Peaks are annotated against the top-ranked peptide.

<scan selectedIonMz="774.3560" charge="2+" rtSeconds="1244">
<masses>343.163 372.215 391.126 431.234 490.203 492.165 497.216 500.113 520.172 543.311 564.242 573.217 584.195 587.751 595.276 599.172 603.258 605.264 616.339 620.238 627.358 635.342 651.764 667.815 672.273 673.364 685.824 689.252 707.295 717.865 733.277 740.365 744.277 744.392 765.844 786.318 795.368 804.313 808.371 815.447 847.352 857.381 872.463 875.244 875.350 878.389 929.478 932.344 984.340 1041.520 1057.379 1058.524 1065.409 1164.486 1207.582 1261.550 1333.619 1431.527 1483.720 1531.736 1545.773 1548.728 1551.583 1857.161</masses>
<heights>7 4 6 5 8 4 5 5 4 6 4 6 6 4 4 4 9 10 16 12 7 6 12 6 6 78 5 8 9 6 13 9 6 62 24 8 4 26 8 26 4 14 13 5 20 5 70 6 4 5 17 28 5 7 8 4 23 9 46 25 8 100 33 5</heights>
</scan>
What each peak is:
* 343.163 = b3
* 391.126 = int(DQM(ox))
* 490.203 = b4
* 520.172 = int(DQM(ox)E)
* 616.339 = y6
* 673.364 = y7
* 733.277 = b7
* 744.392 = y8
* 765.844 = p-NH3(2+)
* 786.318 = b8-H2O
* 804.313 = b8
* 815.447 = y9
* 872.463 = y10
* 875.350 = b9
* 929.478 = y11
* 1058.524 = y12
* 1333.619 = y14
Candidates, best first:
  VDQM(ox)EGGAAGPSASVR (0.99)
Modified residues: oxidation on M4
Molecular formula: C61H102N20O25S
Mass error: -4.6 ppm
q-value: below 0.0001
Observed mass: 1546.697 Da
Order not fixed by the main ion series: V1-D2, P11-R16

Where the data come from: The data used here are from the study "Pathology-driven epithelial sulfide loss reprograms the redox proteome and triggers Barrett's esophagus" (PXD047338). The biological material was derived from Homo sapiens. Recorded for this sample: material: esophageal biopsy. Enzyme used for proteolysis: trypsin. Instrument = timsTOF Pro 2.